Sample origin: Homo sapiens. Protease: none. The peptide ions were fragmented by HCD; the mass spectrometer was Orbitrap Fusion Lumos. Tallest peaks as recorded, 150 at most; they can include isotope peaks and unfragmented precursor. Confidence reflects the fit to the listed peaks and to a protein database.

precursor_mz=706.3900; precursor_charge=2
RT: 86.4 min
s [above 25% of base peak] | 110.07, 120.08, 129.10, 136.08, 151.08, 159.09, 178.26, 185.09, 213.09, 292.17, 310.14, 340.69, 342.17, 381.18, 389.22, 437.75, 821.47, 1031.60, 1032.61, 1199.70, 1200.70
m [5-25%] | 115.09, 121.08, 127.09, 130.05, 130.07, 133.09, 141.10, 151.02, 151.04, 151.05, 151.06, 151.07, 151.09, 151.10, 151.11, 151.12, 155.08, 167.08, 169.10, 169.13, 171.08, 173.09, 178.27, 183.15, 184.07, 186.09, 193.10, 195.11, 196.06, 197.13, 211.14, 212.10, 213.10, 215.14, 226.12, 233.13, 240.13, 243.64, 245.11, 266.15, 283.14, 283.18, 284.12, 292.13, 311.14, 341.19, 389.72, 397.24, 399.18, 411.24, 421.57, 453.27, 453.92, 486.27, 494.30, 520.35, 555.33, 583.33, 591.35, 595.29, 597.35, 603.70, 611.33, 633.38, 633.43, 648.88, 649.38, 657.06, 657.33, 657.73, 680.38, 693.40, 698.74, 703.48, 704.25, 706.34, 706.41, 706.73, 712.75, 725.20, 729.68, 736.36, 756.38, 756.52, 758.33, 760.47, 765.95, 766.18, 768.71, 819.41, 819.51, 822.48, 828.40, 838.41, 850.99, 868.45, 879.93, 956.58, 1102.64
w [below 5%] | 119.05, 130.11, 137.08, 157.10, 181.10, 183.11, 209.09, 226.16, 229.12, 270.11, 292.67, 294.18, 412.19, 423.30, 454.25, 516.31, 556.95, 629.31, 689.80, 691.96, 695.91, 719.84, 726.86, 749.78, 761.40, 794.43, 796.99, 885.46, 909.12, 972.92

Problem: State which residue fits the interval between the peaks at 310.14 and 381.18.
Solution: With a residue mass of 71.04, alanine (A) matches the gap of 71.04.

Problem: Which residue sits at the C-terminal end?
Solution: Glycine, written G.

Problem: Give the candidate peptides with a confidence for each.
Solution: DPPAPLPLVIWHG
Assignment confidence: confident, 99%
Alternative assignments: none

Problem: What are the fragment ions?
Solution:
110.07: Imm-H
159.09: Imm-W
185.09: a2
213.09: b2
213.10: y2
266.15: int PPA
292.13: b3-18
310.14: b3
311.14: b3 isotope
381.18: b4
399.18: y3
411.24: y7^2+
423.30: int LPLV
516.31: y9^2+
520.35: int PLPLV
611.33: y5
633.43: int PLPLVI
648.88: y12^2+
649.38: y12^2+ isotope
821.47: y7
822.48: y7 isotope
1031.60: y9
1032.61: y9 isotope
1102.64: y10

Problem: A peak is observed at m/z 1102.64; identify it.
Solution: m/z 1102.64 corresponds to y10, i.e. the last 10 residues (APLPLVIWHG), charge 1+.